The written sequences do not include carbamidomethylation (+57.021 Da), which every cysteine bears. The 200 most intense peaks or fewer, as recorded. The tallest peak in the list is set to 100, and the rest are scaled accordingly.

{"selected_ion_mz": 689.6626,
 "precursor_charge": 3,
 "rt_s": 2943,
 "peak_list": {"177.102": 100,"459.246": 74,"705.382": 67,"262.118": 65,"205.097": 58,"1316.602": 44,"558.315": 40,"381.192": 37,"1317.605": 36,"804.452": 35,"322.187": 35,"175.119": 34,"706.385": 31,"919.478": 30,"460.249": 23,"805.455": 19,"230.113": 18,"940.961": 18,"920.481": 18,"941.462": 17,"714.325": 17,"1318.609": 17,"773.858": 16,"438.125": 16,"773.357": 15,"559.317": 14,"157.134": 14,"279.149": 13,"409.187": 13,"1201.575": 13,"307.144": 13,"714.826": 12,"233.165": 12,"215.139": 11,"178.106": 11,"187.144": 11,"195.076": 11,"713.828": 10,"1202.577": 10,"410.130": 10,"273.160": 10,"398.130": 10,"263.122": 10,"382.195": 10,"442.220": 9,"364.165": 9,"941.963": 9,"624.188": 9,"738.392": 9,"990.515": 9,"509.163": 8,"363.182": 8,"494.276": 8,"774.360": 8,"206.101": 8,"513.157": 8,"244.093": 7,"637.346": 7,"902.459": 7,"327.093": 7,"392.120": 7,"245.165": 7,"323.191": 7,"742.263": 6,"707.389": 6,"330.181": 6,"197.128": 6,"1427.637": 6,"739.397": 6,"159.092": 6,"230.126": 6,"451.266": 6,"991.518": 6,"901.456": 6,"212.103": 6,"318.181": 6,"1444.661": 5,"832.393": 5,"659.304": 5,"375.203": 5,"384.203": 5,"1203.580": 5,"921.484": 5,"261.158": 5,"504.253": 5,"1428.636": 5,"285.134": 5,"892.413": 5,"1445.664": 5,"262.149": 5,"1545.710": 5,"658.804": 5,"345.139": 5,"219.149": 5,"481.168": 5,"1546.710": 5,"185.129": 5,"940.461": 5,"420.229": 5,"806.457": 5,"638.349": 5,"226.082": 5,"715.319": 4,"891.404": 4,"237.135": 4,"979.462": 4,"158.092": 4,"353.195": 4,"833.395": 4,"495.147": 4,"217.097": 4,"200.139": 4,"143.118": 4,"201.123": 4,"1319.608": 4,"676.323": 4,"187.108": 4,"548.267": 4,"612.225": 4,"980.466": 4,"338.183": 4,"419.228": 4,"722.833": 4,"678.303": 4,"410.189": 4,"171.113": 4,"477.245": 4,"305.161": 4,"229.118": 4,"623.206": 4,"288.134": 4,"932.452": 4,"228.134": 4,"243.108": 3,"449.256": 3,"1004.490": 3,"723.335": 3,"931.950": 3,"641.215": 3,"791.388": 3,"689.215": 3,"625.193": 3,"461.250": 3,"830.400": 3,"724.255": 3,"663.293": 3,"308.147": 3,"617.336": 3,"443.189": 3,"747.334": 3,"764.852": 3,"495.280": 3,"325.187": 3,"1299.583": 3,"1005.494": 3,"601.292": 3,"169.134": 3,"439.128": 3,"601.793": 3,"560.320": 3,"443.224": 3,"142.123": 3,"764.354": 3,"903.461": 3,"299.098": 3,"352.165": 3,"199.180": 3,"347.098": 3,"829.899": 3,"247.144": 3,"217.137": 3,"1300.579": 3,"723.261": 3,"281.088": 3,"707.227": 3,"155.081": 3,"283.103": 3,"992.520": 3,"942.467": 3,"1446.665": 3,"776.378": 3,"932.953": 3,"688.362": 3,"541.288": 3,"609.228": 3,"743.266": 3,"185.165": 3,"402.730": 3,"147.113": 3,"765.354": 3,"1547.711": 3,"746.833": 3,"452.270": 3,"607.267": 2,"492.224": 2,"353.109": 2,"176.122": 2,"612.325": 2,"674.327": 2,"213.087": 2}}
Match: GFGFITQDN[-17.0265]GGADVFVHFR
Confidence: 0.70
Fragment ions: 158.092 = y1-NH3, 175.119 = y1, 176.122 = y1 iso1, 177.102 = a2, 178.106 = a2 iso1, 187.144 = internal IT-CO, 197.128 = internal IT-H2O, 205.097 = b2, 206.101 = b2 iso1, 212.103 = internal TQ-H2O, 215.139 = internal IT, 219.149 = internal VF-CO, 230.113 = internal TQ, 230.126 = y3 2+, 233.165 = internal FI-CO, 237.135 = internal VH, 244.093 = internal QD, 247.144 = internal VF, 261.158 = internal FI, 262.118 = b3, 263.122 = b3 iso1, 283.103 = internal N[-17.0265]GGA, 285.134 = internal HF, 305.161 = y2-NH3, 318.181 = internal GFI, 322.187 = y2, 323.191 = y2 iso1, 327.093 = internal DN[-17.0265]GG, 345.139 = internal TQD, 352.165 = internal FGF, 353.195 = y5 2+, 381.192 = a4, 382.195 = a4 iso1, 384.203 = internal FVH, 398.130 = internal QDN[-17.0265]G, 402.730 = y6 2+, 409.187 = b4, 410.189 = b4 iso1, 419.228 = internal GFIT, 442.220 = y3-NH3, 443.224 = y3-NH3 iso1, 459.246 = y3, 460.249 = y3 iso1, 461.250 = y3 iso2, 541.288 = y4-NH3, 558.315 = y4, 559.317 = y4 iso1, 560.320 = y4 iso2, 601.292 = y11 2+, 601.793 = y11 2+ iso1, 658.804 = y12 2+, 659.304 = y12 2+ iso1, 705.382 = y5, 706.385 = y5 iso1, 707.389 = y5 iso2, 713.828 = y13-H2O 2+, 714.325 = y13-NH3 2+, 714.826 = y13-NH3 2+ iso1, 722.833 = y13 2+, 723.335 = y13 2+ iso1, 764.354 = y14-H2O 2+, 764.852 = y14-H2O 2+ iso1, 765.354 = y14-H2O 2+ iso2, 773.357 = y14 2+, 773.858 = y14 2+ iso1, 774.360 = y14 2+ iso2, 804.452 = y6, 805.455 = y6 iso1, 806.457 = y6 iso2, 829.899 = y15 2+, 830.400 = y15 2+ iso1, 902.459 = y7-NH3, 903.461 = y7-NH3 iso1, 919.478 = y7, 920.481 = y7 iso1, 921.484 = y7 iso2, 931.950 = y17 2+, 932.452 = y17 2+ iso1, 932.953 = y17 2+ iso2, 990.515 = y8, 991.518 = y8 iso1, 992.520 = y8 iso2, 1201.575 = y11, 1202.577 = y11 iso1, 1203.580 = y11 iso2, 1299.583 = y12-NH3, 1300.579 = y12-NH3 iso1, 1316.602 = y12, 1317.605 = y12 iso1, 1318.609 = y12 iso2, 1319.608 = y12 iso3, 1427.637 = y13-NH3, 1428.636 = y13-NH3 iso1, 1444.661 = y13, 1445.664 = y13 iso1, 1446.665 = y13 iso2, 1545.710 = y14, 1546.710 = y14 iso1, 1547.711 = y14 iso2

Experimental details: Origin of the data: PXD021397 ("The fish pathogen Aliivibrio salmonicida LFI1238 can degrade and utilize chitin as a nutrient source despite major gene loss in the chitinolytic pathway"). The origin of the sample is Aliivibrio salmonicida LFI1238. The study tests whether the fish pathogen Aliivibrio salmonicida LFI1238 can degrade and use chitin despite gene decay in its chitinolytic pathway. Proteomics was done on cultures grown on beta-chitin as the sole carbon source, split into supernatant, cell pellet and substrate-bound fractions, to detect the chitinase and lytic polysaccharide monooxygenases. Sample conditions: strain: LFI1238; medium: minimal medium with 1% beta-chitin as sole carbon source; time: mid-exponential phase. Enzyme: trypsin. MS2 spectra: HCD, acquired on Q Exactive.